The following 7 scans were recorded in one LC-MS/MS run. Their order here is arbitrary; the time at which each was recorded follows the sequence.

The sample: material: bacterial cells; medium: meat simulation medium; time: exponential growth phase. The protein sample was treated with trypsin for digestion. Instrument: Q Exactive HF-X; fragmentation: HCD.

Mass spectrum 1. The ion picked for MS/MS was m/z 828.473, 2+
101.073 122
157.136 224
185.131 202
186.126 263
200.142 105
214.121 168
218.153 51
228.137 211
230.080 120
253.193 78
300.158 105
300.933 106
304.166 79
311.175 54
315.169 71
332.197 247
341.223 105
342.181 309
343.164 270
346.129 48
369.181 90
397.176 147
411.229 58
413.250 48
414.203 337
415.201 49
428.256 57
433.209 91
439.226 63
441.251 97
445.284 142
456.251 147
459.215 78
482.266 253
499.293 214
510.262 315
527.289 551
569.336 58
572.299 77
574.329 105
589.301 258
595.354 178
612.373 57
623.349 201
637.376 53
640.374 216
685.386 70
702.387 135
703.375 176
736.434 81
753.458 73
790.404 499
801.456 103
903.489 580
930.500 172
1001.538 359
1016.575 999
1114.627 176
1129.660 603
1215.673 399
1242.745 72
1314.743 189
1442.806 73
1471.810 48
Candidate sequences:
#1 ALDNLIILSEEINAK (0.99)
Labelled peaks:
ion	m/z
y2	218.153
y3	332.197
y4	445.284
y5	574.329
y6	703.375
y7	790.404
y8	903.489
y9	1016.575
y10	1129.660
y11	1242.745
y13	1471.810
b2	185.131
b3	300.158
b4	414.203
b5	527.289
b6	640.374
b7	753.458
y2-H2O	200.142
y3-NH3	315.169
y4-NH3	428.256
b4-NH3	397.176
b5-NH3	510.262
b6-NH3	623.349
b7-NH3	736.434
a2	157.136
a5	499.293
NL internal	228.137
DN internal	230.080
NLI internal	341.223
LDN internal	343.164
SEE internal	346.129
LDNL internal	456.251
LSEE internal	459.215
Likely interfering peptide: NVQVTLAEVLGVEER/2 at m/z 828.46, with b2 214.121, y2 304.166, b3 342.181, y3 433.209, b4 441.251, y5 589.301, y6 702.387, y7 801.456, y8 930.500, y9 1001.538, y10 1114.627, y11 1215.673, y12 1314.743, y13 1442.806
Recorded at 60.5 min

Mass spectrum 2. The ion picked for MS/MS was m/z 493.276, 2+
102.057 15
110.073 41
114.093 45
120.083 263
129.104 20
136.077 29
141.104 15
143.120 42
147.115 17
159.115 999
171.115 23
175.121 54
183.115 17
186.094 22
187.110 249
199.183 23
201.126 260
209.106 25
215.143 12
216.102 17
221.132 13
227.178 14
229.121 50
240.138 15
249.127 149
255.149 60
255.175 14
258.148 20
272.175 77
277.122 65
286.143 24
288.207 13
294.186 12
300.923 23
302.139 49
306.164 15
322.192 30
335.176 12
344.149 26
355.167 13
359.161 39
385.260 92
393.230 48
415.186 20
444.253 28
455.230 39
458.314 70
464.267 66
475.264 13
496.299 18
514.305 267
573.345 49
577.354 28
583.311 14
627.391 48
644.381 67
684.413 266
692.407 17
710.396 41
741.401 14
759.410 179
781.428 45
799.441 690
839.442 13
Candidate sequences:
#1 SVDGIELPR (0.99)
Labelled peaks:
ion	m/z
y1	175.121
y2	272.175
y3	385.260
y4	514.305
y5	627.391
y6	684.413
y7	799.441
b2	187.110
b3	302.139
b4	359.161
y2-NH3	255.149
y4-H2O	496.299
y7-H2O	781.428
a2	159.115
GI-CO internal	143.120
GI internal	171.115
DGI internal	286.143
DGIE internal	415.186
imm(E)	102.057
Recorded at 45.0 min

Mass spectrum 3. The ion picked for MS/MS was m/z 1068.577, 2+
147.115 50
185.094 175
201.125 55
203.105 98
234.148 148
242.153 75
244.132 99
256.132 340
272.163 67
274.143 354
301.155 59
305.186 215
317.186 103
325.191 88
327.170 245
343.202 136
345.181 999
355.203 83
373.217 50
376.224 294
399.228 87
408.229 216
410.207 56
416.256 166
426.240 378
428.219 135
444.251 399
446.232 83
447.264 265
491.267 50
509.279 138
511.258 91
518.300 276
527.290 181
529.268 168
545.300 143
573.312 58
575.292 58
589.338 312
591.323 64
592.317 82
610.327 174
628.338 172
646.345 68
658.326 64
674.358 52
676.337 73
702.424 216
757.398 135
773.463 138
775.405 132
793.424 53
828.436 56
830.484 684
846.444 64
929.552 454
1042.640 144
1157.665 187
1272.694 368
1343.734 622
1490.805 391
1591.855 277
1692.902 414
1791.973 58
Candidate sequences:
#1 TTAAVTTFADDIVGALAAAAASK (0.99)
Labelled peaks:
ion	m/z
y1	147.115
y2	234.148
y3	305.186
y4	376.224
y5	447.264
y6	518.300
y7	589.338
y8	702.424
y9	773.463
y10	830.484
y11	929.552
y12	1042.640
y13	1157.665
y14	1272.694
y15	1343.734
y16	1490.805
y17	1591.855
y18	1692.902
y19	1791.973
b2	203.105
b3	274.143
b4	345.181
b5	444.251
b6	545.300
b7	646.345
b8	793.424
b2-H2O	185.094
b3-H2O	256.132
b4-H2O	327.170
b5-H2O	426.240
b6-H2O	527.290
b7-H2O	628.338
b8-H2O	775.405
b9-H2O	846.444
a4	317.186
a5	416.256
VT internal	201.125
AAV internal	242.153
TAA internal	244.132
AVT internal	272.163
AAAS internal	301.155
TAAV internal	343.202
Recorded at 69.3 min

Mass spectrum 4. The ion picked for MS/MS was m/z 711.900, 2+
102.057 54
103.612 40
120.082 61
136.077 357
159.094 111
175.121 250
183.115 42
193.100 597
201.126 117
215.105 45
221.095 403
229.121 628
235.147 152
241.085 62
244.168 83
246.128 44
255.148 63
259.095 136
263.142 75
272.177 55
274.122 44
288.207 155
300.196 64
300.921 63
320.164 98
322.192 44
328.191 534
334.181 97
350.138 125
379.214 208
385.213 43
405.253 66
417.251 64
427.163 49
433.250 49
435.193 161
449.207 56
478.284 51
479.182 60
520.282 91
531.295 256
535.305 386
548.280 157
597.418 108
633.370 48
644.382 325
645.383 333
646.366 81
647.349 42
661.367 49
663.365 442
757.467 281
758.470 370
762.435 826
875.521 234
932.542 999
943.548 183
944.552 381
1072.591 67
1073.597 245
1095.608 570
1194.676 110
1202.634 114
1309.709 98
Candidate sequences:
#1 IDVYGIVQGVGFR (0.99)
Labelled peaks:
ion	m/z
y1	175.121
y2	322.192
y3	379.214
y4	478.284
y5	535.305
y6	663.365
y7	762.435
y8	875.521
y9	932.542
y10	1095.608
y11	1194.676
y12	1309.709
b2	229.121
b3	328.191
b5	548.280
b6	661.367
a2	201.126
a3	300.196
a5	520.282
a6	633.370
YG-CO internal	193.100
DV internal	215.105
YG internal	221.095
VY-CO internal	235.147
VY internal	263.142
VYG internal	320.164
YGI internal	334.181
VYGI internal	433.250
DVYG internal	435.193
imm(F)	120.082
imm(Y)	136.077
Recorded at 59.1 min

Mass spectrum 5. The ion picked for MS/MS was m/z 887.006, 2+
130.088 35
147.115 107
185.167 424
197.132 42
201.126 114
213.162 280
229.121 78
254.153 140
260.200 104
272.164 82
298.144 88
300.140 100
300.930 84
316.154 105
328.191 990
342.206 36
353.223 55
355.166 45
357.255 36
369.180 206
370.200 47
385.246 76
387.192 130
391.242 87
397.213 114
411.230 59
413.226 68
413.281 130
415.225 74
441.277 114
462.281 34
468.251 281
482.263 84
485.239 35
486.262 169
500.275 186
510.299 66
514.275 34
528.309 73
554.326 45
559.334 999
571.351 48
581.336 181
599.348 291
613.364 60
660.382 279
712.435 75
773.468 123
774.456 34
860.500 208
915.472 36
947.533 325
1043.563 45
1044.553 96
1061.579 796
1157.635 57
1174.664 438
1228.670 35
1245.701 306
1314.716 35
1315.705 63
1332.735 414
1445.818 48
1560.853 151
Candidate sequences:
#1 IVDLSAINSSLTPAMIK (0.99)
Labelled peaks:
ion	m/z
y1	147.115
y2	260.200
y3	391.242
y4	462.281
y5	559.334
y6	660.382
y7	773.468
y8	860.500
y9	947.533
y10	1061.579
y11	1174.664
y12	1245.701
y13	1332.735
y14	1445.818
y15	1560.853
b2	213.162
b3	328.191
b4	441.277
b5	528.309
b6	599.348
b7	712.435
y1-NH3	130.088
y10-H2O	1043.563
y10-NH3	1044.553
y11-NH3	1157.635
y12-NH3	1228.670
y13-H2O	1314.716
y13-NH3	1315.705
b5-H2O	510.299
b6-H2O	581.336
a2	185.167
a4	413.281
a6	571.351
LS internal	201.126
DL internal	229.121
LSA-H2O internal	254.153
LSA internal	272.164
DLS-H2O internal	298.144
PAM internal	300.140
DLS internal	316.154
DLSA internal	387.192
PAMI internal	413.226
VDLS internal	415.225
Recorded at 58.4 min

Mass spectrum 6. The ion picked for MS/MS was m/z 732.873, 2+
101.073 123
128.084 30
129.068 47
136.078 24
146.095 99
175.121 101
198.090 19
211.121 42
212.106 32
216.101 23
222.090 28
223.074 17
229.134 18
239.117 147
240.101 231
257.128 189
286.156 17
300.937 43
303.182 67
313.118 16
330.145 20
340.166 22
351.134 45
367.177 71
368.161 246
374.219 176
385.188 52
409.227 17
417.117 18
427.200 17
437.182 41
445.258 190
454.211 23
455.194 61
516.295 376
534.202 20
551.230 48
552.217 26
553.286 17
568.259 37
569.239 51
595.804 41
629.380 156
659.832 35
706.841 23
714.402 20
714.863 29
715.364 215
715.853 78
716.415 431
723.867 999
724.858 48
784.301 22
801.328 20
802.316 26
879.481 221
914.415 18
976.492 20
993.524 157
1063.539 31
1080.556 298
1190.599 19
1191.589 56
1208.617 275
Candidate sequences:
#1 QQQSNYSIAAAQR (0.99)
Labelled peaks:
ion	m/z
y1	175.121
y2	303.182
y3	374.219
y4	445.258
y5	516.295
y6	629.380
y7	716.415
y8	879.481
y9	993.524
y10	1080.556
y11	1208.617
b2	257.128
b3	385.188
y2-NH3	286.156
y9-NH3	976.492
y10-NH3	1063.539
y11-H2O	1190.599
y11-NH3	1191.589
y11-H2O++	595.804
y12-H2O++	659.832
b2-H2O	239.117
b2-NH3	240.101
b3-H2O	367.177
b3-NH3	368.161
b4-H2O	454.211
b4-NH3	455.194
b5-H2O	568.259
b5-NH3	569.239
a1	101.073
a2	229.134
parent-H2O++	723.867
QS-H2O internal	198.090
QS internal	216.101
QSN internal	330.145
imm(Y)	136.078
Recorded at 31.6 min

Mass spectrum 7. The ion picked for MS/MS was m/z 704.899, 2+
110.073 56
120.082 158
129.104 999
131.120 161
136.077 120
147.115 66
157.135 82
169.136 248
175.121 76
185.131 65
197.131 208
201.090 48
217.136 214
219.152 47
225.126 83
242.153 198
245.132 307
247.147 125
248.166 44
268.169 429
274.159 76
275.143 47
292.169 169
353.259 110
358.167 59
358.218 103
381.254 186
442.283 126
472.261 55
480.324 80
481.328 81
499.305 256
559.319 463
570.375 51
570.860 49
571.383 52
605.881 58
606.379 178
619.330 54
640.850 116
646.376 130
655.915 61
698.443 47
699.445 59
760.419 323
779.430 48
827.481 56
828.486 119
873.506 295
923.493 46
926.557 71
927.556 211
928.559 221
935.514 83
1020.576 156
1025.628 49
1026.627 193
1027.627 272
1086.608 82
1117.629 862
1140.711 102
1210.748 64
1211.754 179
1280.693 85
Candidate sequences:
#1 KYPFINFPLNR (0.99)
Labelled peaks:
ion	m/z
y1	175.121
y4	499.305
y5	646.376
y6	760.419
y7	873.506
y8	1020.576
y9	1117.629
y9++	559.319
y10	1280.693
y10++	640.850
b2	292.169
b2-H2O	274.159
b2-NH3	275.143
PFI internal	358.218
PFIN internal	472.261
PFINF internal	619.330
imm(F)	120.082
imm(Y)	136.077
Recorded at 52.8 min